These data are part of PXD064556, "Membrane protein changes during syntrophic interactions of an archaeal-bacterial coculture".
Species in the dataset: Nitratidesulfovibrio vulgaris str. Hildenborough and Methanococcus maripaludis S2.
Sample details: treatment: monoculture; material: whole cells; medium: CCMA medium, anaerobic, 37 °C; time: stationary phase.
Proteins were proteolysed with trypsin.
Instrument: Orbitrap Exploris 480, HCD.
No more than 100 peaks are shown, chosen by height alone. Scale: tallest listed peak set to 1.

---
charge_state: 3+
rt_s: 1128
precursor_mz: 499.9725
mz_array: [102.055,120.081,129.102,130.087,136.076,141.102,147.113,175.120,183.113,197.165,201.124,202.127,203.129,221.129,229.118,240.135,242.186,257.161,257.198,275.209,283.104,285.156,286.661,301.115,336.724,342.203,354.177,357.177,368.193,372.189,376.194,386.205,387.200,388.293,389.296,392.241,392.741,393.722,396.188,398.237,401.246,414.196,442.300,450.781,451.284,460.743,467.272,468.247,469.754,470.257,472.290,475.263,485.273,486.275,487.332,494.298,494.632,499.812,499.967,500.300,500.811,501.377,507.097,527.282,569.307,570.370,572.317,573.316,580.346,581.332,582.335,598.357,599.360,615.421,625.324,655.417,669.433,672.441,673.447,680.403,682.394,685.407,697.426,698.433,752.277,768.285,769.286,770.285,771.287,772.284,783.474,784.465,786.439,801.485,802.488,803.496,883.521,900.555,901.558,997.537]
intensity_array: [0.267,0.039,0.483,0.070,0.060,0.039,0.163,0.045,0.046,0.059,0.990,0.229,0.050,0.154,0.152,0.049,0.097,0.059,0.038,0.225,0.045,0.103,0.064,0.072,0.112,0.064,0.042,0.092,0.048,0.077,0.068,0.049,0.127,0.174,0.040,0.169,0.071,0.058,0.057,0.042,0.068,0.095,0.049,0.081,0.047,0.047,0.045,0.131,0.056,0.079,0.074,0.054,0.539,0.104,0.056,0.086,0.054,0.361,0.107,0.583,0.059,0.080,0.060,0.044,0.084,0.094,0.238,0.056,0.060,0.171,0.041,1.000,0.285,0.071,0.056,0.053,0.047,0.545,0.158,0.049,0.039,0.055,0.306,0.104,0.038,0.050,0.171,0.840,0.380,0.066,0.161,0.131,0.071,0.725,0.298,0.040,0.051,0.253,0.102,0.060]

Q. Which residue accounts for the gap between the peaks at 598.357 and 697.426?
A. The gap equals 99.069 and corresponds to valine (V), which has a residue mass of 99.068.

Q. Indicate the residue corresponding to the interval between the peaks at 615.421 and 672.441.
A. The separation is 57.020, consistent with glycine (G) at residue mass 57.021.

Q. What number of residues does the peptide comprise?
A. It contains 13 residues.

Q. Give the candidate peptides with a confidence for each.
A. KQDLLVEGNIIKK (0.99)

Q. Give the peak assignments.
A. 102.055 is Imm-E, 120.081 is b2-H2O^2, 129.102 is y1-H2O, 130.087 is y1-NH3, 147.113 is y1, 201.124 is int. DL-CO, 202.127 is int. DL-CO 13C, 203.129 is int. DL-CO 13C2, 229.118 is int. DL, 240.135 is b2-NH3, 242.186 is int. IK, 257.161 is b2, 257.198 is y2-H2O, 275.209 is y2, 283.104 is int. EGN-H2O, 285.156 is int. GNI, 301.115 is int. EGN, 336.724 is y6^2, 342.203 is int. DLL, 354.177 is b3-H2O, 357.177 is int. QDL, 372.189 is b3, 388.293 is y3, 389.296 is y3 13C, 392.241 is y7-H2O^2, 392.741 is y7-H2O^2 13C, 401.246 is y7^2, 414.196 is int. EGNI, 450.781 is y8^2, 451.284 is y8^2 13C, 468.247 is b4-NH3, 485.273 is b4, 486.275 is b4 13C, 494.298 is precursor-NH3^3, 494.632 is precursor-NH3^3 13C, 580.346 is b5-H2O, 581.332 is b5-NH3, 582.335 is b5-NH3 13C, 598.357 is b5, 599.360 is b5 13C, 615.421 is y5, 655.417 is y6-NH3, 669.433 is a6, 672.441 is y6, 673.447 is y6 13C, 680.403 is b6-NH3, 685.407 is y12^2, 697.426 is b6, 698.433 is b6 13C, 783.474 is y7-H2O, 784.465 is y7-NH3, 801.485 is y7, 802.488 is y7 13C, 803.496 is y7 13C2, 883.521 is y8-NH3, 900.555 is y8, 901.558 is y8 13C, 997.537 is b9

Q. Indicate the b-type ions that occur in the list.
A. b2, b3, b4, b5, b6 and b9.

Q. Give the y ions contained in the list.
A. y1, y2, y3, y5, y6, y7, y8 and y12.

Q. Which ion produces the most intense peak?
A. The annotation at m/z 598.357 is b5, which stands for the first 5 residues (KQDLL), charge 1+.

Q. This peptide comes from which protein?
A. 5'-deoxyadenosine deaminase (dadD, Q6LX61, Methanococcus maripaludis), residues 13 to 25.